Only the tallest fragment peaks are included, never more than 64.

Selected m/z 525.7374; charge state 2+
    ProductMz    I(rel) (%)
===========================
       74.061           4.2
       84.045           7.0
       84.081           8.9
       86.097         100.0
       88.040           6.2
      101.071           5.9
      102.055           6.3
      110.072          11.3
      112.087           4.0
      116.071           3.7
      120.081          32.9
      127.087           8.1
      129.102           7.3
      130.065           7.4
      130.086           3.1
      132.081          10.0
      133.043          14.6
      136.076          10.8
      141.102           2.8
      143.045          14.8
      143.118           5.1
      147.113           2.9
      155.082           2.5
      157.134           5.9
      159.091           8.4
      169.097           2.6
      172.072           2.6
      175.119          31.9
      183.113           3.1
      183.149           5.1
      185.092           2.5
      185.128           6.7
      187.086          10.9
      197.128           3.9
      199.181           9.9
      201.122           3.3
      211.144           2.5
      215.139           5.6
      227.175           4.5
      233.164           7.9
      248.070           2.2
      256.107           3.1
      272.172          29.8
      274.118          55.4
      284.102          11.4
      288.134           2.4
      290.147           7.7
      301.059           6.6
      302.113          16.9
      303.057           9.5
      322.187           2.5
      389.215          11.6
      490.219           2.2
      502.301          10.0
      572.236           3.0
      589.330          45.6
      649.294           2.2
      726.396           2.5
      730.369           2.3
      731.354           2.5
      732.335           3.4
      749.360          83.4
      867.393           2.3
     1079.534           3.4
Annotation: 86.10 Imm-L/I, 88.04 a1, 112.09 Imm-R-NH3, 133.04 Imm-C(cam), 159.09 Imm-W, 175.12 y1, 183.11 int. SL-H2O, 201.12 int. SL, 248.07 int. C[Carbamidomethyl]S, 274.12 a2, 284.10 b2-H2O, 290.15 y2, 302.11 b2, 389.22 y3, 502.30 y4, 589.33 y5, 731.35 y6-H2O, 732.34 y6-NH3, 749.36 y6
Suggested sequence: DWC[Carbamidomethyl]SLVDR 0.99
Modifications: carbamidomethylation on C3; Molecular formula: C44H67N13O15S; Monoisotopic mass: 1049.4600 Da; Precursor error: +0.2 ppm; Bonds covered: 6 of 7; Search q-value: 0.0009; Residues the ladder does not order: D1-W2

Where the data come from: Source species: Pseudomonas aeruginosa BWHPSA046. Target proteins of the cyclophostin/cyclipostin analog inhibitor probe CyC32yne were captured from a total lysate of Pseudomonas aeruginosa PAO1 by click-chemistry activity-based protein profiling. Probe-treated lysate was compared with a DMSO control lysate by label-free proteomics. The sample: strain: PAO1; material: total cell lysate; extract: streptavidin enrichment of desthiobiotin-clicked proteins. Proteins were proteolysed with trypsin. The instrument in this experiment was Q Exactive Plus. Where isotope peaks gave a fragment's charge, it was converted to its singly charged m/z.